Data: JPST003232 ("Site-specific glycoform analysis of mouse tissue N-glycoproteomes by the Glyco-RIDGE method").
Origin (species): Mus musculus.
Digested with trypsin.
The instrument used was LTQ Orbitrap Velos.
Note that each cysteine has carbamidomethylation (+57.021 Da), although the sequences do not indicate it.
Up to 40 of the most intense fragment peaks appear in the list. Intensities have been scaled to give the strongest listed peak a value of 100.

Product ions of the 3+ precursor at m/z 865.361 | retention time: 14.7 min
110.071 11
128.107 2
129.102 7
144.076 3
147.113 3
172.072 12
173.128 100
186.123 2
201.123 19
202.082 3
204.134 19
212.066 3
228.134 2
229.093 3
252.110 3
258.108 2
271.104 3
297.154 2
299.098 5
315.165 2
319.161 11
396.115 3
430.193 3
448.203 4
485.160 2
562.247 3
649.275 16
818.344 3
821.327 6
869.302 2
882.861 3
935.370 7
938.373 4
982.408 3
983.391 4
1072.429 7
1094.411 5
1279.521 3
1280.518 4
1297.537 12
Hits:
1. SLNGGSDAQESNHPQHNGDSNEDGK, 99%
Modified residues: none
Intensity explained: 91%
Backbone bonds with an ion: 15 of 24
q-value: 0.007
Protein match: PC4 and SFRS1-interacting protein (Psip1, Q99JF8)
Taxon: Mus musculus
Measured neutral mass: 2593.061 Da
Identified fragments:
110.071 11 immonium H
128.107 2 n/a
129.102 7 y1-18
144.076 3 int. NG-28
147.113 3 y1
172.072 12 int. NG
173.128 100 a2
186.123 2 y2-18
201.123 19 b2
202.082 3 int. SN
204.134 19 y2
212.066 3 n/a
228.134 2 int. LN
229.093 3 int. NGG
252.110 3 int. NH
258.108 2 int. QE
271.104 3 n/a
297.154 2 b3-18
299.098 5 n/a
315.165 2 b3
319.161 11 y3
396.115 3 n/a
430.193 3 y4-18
448.203 4 y4
485.160 2 n/a
562.247 3 y5
649.275 16 y6
818.344 3 y15(2+)
821.327 6 y8
869.302 2 n/a
882.861 3 y16(2+)
935.370 7 y9
938.373 4 y17-17(2+)
982.408 3 y18(2+)
983.391 4 n/a
1072.429 7 y10
1094.411 5 n/a
1279.521 3 b13-18
1280.518 4 b13-17
1297.537 12 b13